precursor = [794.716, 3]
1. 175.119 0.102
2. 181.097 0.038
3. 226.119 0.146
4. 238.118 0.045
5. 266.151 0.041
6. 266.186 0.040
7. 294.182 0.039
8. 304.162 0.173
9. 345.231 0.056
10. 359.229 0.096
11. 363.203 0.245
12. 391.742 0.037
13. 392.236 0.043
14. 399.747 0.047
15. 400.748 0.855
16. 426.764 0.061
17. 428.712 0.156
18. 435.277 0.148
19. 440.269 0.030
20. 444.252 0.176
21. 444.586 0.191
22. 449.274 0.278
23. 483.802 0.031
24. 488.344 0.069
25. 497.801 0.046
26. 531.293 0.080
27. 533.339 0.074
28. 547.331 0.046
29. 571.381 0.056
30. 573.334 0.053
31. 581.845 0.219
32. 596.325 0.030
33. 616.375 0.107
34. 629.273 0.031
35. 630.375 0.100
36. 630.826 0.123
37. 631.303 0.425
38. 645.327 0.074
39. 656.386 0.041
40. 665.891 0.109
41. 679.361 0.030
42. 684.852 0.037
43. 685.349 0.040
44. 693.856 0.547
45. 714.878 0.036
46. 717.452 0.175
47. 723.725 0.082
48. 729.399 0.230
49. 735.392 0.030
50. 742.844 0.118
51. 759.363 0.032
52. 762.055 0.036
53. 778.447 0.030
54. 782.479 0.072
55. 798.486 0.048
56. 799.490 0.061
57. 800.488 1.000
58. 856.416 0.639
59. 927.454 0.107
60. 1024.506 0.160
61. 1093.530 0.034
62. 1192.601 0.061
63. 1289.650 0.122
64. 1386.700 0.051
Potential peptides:
* (itraq4)-AK(itraq4)TQT(ph)PPVS(ph)PAPQPTEER	very strong
Chemical formula: C91[13C]6H162N26[15N]2O37P2
Share of listed intensity explained: 68%
Backbone bonds with an ion: 11 of 17
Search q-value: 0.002
Protein: Src substrate cortactin (CTTN, Q14247)
Organism: Homo sapiens
Residues the ladder does not order: A1-K2, T3-Q4, P6-V8, P14-E16
Annotation: b5-H3PO4 800.488, b5-H3PO4++ 400.748, y7 856.416, y13-H3PO4++ 693.856, y5 631.303, b6-H3PO4++ 449.274, b4 717.452, y2 304.162, y9 1024.506, y7++ 428.712, internal PQ 226.119, y12-H3PO4 1289.650, y13++ 742.844, y8 927.454, y1 175.119, b4++ 359.229, y12-H3PO4++ 645.327, b2 488.344, y11-H3PO4 1192.601, b3-H2O 571.381, y13-H3PO4 1386.700, b8-H3PO4++ 547.331, b7-H3PO4++ 497.801, internal PAP 266.151, internal PPV 294.182, b11-H3PO4++ 714.878, precursor-H3PO4+++ 762.055, y10-H3PO4 1093.530, y6 759.363, internal PPVS(ph)PA 629.273, b8++ 596.325, b10-H3PO4++ 679.361

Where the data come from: The sample derives from Homo sapiens. Peptides were produced with trypsin as the protease. The mass spectrometer was LTQ Orbitrap Velos.